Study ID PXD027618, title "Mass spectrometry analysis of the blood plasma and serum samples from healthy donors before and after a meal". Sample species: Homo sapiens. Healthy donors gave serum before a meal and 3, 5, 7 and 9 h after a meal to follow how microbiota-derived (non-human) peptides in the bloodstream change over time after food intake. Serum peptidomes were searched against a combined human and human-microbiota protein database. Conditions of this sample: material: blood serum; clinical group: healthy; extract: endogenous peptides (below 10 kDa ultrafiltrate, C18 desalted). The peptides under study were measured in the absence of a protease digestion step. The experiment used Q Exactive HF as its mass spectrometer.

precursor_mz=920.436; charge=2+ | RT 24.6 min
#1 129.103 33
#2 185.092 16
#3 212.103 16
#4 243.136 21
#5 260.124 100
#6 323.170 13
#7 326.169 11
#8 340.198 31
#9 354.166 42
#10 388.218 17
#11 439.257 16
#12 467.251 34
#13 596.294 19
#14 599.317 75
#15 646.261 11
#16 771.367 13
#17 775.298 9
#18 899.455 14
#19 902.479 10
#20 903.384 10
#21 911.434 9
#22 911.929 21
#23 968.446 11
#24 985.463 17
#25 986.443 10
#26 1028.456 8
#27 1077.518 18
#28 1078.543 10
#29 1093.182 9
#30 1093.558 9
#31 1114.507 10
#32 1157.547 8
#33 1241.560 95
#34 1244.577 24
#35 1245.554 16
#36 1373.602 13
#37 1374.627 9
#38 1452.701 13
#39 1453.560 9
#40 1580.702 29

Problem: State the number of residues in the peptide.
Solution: Number of residues: 17.

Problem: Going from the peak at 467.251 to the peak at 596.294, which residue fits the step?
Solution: The match is glutamate (E): gap 129.043, residue mass 129.043.

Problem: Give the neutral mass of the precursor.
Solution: The neutral mass is 1838.857 Da, from (m/z − 1.00728) × 2.

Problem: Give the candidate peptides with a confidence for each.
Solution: [Gln->pyro-Glu]-QEILESEEKGDPNKPSG (prob. 0.99)

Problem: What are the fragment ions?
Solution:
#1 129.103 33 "?"
#2 185.092 16 "int. PS"
#3 212.103 16 "int. PN"
#4 243.136 21 "int. EI"
#5 260.124 100 "y(3)"
#6 323.170 13 "?"
#7 326.169 11 "a(3)"
#8 340.198 31 "int. PNK"
#9 354.166 42 "b(3)"
#10 388.218 17 "y(4)"
#11 439.257 16 "a(4)"
#12 467.251 34 "b(4)"
#13 596.294 19 "b(5)"
#14 599.317 75 "y(6)"
#15 646.261 11 "?"
#16 771.367 13 "y(8)"
#17 775.298 9 "?"
#18 899.455 14 "y(9)"
#19 902.479 10 "?"
#20 903.384 10 "?"
#21 911.434 9 "parent-H2O²⁺"
#22 911.929 21 "parent-NH3²⁺"
#23 968.446 11 "?"
#24 985.463 17 "?"
#25 986.443 10 "?"
#26 1028.456 8 "?"
#27 1077.518 18 "?"
#28 1078.543 10 "?"
#29 1093.182 9 "?"
#30 1093.558 9 "?"
#31 1114.507 10 "?"
#32 1157.547 8 "y(11)"
#33 1241.560 95 "b(11)"
#34 1244.577 24 "y(12)"
#35 1245.554 16 "?"
#36 1373.602 13 "y(13)"
#37 1374.627 9 "y(13) M+1"
#38 1452.701 13 "?"
#39 1453.560 9 "?"
#40 1580.702 29 "?"

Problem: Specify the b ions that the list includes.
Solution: b3, b4, b5 and b11.

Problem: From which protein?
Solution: PDZ and LIM domain protein 1 (PDLIM1, O00151), residues 220 to 236.

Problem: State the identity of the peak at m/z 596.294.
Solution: At m/z 596.294: b(5), corresponding to the first 5 residues (QEILE), charge 1+.